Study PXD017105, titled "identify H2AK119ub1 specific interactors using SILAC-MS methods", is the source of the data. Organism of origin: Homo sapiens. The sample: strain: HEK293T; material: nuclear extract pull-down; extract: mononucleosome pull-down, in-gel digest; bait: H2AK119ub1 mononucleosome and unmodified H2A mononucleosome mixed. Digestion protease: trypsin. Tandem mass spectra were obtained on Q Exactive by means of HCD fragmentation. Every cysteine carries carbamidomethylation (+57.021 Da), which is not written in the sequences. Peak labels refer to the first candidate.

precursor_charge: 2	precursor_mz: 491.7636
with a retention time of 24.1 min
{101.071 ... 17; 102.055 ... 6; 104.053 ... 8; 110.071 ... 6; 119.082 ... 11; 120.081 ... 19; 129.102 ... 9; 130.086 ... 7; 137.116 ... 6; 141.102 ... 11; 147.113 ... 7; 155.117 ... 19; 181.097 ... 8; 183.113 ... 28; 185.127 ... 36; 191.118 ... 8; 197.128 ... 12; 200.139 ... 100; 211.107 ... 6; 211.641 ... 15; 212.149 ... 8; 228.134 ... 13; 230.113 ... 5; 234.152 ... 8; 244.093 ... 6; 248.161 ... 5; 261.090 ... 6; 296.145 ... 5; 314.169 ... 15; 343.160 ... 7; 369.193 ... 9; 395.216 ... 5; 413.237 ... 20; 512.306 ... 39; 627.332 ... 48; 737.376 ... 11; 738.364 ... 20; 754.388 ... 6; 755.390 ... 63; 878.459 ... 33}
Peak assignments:
101.071: immonium Q
102.055: immonium E
185.127: y1
200.139: a2
211.107: b2-NH3
228.134: b2
244.093: QD internal
314.169: y2
343.160: QDV internal
369.193: y6-H2O^2
413.237: y3
512.306: y4
627.332: y5
737.376: y6-H2O
738.364: y6-NH3
755.390: y6
Call: NLQDVVER[+10.0083] - 99%
Modified residues: a heavy SILAC label on R8
Calculated monoisotopic mass: 981.5119 Da
Mass error: +0.8 ppm
Intensity explained: 62%
Bonds covered: 6 of 7
Source protein: DNA ligase 3 (LIG3, P49916)
Location: 446-453
Precursor neutral mass: 981.513 Da